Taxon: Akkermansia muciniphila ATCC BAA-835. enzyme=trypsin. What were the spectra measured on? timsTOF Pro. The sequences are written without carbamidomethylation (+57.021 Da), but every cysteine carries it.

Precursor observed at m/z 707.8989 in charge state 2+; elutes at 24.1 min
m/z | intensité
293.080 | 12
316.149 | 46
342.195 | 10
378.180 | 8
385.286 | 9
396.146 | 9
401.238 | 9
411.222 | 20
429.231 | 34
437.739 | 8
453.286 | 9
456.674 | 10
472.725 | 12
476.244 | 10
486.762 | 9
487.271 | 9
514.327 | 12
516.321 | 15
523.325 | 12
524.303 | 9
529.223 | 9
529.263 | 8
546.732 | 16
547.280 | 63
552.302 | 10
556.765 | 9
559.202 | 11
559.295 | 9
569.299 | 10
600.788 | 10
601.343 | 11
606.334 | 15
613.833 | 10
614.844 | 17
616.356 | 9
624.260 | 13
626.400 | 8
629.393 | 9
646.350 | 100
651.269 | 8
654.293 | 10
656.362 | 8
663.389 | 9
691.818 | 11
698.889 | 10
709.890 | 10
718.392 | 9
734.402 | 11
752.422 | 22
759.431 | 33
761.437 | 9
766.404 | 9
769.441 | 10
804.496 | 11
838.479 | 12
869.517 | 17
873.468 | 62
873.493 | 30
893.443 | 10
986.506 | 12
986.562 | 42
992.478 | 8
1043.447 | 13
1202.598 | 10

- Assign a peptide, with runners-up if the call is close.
  SVELLNLVGLSDR 99%

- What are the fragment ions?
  {"316.15": "b3", "401.24": "a4", "411.22": "b4-H2O", "429.23": "b4", "524.30": "b5-H2O", "529.26": "y5-H2O", "547.28": "y5", "606.33": "y11-NH3^2", "614.84": "y11^2", "646.35": "y6", "656.36": "b6", "698.89": "precursor-H2O^2", "752.42": "b7-NH3", "759.43": "y7", "769.44": "b7", "873.47": "y8", "986.56": "y9"}

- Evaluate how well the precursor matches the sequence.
  Error in ppm: +0.4 (calculated m/z 707.8986).